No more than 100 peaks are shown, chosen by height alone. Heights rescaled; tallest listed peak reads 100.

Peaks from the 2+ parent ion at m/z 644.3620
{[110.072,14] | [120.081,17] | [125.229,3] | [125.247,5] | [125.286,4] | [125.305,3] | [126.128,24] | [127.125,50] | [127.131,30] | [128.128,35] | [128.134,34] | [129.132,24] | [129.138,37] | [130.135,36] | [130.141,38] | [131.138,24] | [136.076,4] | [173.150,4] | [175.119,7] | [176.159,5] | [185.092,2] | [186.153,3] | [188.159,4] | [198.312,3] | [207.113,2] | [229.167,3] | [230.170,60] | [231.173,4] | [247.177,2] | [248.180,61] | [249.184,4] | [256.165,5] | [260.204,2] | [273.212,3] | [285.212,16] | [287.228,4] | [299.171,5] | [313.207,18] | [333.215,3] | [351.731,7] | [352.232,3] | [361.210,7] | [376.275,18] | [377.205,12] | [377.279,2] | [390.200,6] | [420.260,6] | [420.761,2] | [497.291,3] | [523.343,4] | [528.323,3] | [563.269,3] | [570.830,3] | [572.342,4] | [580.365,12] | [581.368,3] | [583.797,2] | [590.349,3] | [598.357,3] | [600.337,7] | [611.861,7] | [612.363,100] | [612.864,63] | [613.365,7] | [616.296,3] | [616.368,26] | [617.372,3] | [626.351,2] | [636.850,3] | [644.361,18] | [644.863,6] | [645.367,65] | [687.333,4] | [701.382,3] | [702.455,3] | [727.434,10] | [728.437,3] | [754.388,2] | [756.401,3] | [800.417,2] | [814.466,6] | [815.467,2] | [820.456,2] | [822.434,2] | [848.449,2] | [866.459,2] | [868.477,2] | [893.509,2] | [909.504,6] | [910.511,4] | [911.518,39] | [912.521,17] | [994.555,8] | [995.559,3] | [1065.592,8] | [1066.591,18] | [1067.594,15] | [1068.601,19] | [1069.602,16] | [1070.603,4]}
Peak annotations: 376.275 = y1, 523.343 = y2, 580.365 = y3, 727.434 = y4, 814.466 = y5, 911.518 = y6, 377.205 = b1, 893.509 = y6-H2O, 497.291 = b3-CH4SO, 701.382 = b5-CH4SO, 848.449 = b6-CH4SO, 612.363 = parent-CH4SO^2, 644.361 = parent^2, 120.081 = immonium F, 230.170 = tag ion, 126.128 = reporter, 127.125 = reporter, 127.131 = reporter, 128.128 = reporter, 128.134 = reporter, 129.132 = reporter, 129.138 = reporter, 130.135 = reporter, 130.141 = reporter, 131.138 = reporter, 231.173 = tag ion isotope, 377.279 = y1 isotope, 581.368 = y3 isotope, 612.864 = parent-CH4SO^2 isotope, 613.365 = parent-CH4SO^2 2nd isotope, 644.863 = parent^2 isotope, 728.437 = y4 isotope, 815.467 = y5 isotope, 912.521 = y6 isotope
Best match: [TMT6plex]-M[Oxidation]PSFGFK[TMT6plex] (0.99)
Modifications: a TMT 6/10/11-plex tag on the N-terminus, oxidation on M1 and a TMT 6/10/11-plex tag on K7; Molecular formula: C55[13C]8H96N10[15N]2O14S; Bonds covered: 6 of 6; Taxon: Gadus morhua; Neutral mass: 1286.709 Da

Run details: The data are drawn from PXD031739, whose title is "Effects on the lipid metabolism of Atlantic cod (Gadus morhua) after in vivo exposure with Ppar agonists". The sample was sourced from Gadus morhua. Experimental condition: material: liver. Digestion: trypsin. Fragmentation was carried out by HCD, with Q Exactive as the instrument.